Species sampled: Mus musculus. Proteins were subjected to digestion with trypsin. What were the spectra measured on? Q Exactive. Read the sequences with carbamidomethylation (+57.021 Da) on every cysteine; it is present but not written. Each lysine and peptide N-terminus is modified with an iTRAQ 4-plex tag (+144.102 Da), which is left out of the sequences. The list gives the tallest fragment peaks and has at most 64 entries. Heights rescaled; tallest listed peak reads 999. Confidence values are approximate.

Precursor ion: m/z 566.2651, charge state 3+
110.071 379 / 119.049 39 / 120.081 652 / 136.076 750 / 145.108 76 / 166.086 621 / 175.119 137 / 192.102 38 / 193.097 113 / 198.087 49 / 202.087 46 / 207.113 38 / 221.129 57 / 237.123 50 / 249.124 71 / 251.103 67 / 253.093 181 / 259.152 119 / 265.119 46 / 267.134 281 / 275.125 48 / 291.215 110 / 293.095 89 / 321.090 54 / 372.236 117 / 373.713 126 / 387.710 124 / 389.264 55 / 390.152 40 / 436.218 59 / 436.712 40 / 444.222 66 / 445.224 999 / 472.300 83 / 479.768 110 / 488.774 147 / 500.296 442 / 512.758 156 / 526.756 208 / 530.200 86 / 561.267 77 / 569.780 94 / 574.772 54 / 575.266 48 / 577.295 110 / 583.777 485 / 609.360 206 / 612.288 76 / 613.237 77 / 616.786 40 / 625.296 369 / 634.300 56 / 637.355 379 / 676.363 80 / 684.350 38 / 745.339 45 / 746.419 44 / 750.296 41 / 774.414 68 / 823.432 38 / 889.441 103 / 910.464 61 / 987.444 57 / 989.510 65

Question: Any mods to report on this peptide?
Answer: Modifications to report: none.

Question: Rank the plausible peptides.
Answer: {"NLQHHDYNTYTF": "99%"}

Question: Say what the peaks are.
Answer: 166.086 (y1); 267.134 (y2); 259.152 (b1); 372.236 (b2); 500.296 (b3); 637.355 (b4); 774.414 (b5); 387.710 (b5++); 889.441 (b6); 445.224 (b6++); 526.756 (b7++); 583.777 (b8++); 634.300 (b9++); 249.124 (y2-H2O); 436.218 (b6-H2O++); 436.712 (b6-NH3++); 574.772 (b8-H2O++); 575.266 (b8-NH3++); 625.296 (b9-H2O++); 472.300 (a3); 609.360 (a4); 746.419 (a5); 237.123 (internal TY-CO); 253.093 (internal HD); 265.119 (internal TY); 275.125 (internal HH); 390.152 (internal HHD); 530.200 (internal HDYN); 110.071 (imm(H)); 120.081 (imm(F)); 136.076 (imm(Y)); 145.108 (cleaved tag)

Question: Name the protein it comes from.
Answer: NADH dehydrogenase [ubiquinone] flavoprotein 3, mitochondrial (Ndufv3, Q8BK30), residues 69 to 80.

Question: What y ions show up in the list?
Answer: y1 and y2.

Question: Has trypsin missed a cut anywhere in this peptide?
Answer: None present.

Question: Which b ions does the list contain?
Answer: b1, b2, b3, b4, b5, b6, b7, b8 and b9.